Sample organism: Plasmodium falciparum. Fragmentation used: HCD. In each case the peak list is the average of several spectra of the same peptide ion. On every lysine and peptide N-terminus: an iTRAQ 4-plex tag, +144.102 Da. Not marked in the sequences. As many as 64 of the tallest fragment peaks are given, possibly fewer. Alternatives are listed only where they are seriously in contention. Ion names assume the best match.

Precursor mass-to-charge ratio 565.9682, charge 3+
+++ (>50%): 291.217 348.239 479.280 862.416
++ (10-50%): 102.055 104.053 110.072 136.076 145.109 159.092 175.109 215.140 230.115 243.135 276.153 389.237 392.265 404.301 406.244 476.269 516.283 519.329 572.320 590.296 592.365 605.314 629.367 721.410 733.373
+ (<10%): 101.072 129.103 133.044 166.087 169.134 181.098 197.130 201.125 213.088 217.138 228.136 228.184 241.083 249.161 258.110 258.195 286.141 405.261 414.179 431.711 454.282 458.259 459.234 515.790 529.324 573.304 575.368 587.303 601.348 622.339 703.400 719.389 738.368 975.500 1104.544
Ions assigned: y1 +K = 291.217, y2 +G = 348.239, y3 +M = 479.280, y4 +L = 592.365, y5 +E = 721.410, b1 +M = 276.153, b2 +I = 389.237, b3 +S = 476.269, b4 +E = 605.314, b5 +Q = 733.373, b6 +E = 862.416, b7 +I = 975.500, b8 +E = 1104.544, y5-H2O = 703.400, b3-H2O = 458.259, b4-H2O = 587.303, internal IS = 201.125, internal EI-CO = 215.140, internal EQ-CO = 230.115, internal EI = 243.135, internal EQ = 258.110, imm. Q = 101.072, imm. E = 102.055, imm. M = 104.053, tag ion = 145.109
Peptide: MISEQEIELMGK (confident)
Elemental formula: C67[13C]6H126N16[15N]2O23S2
Calculated monoisotopic mass: 1694.8827 Da
Intensity explained: 61%
Bond coverage: 11 of 11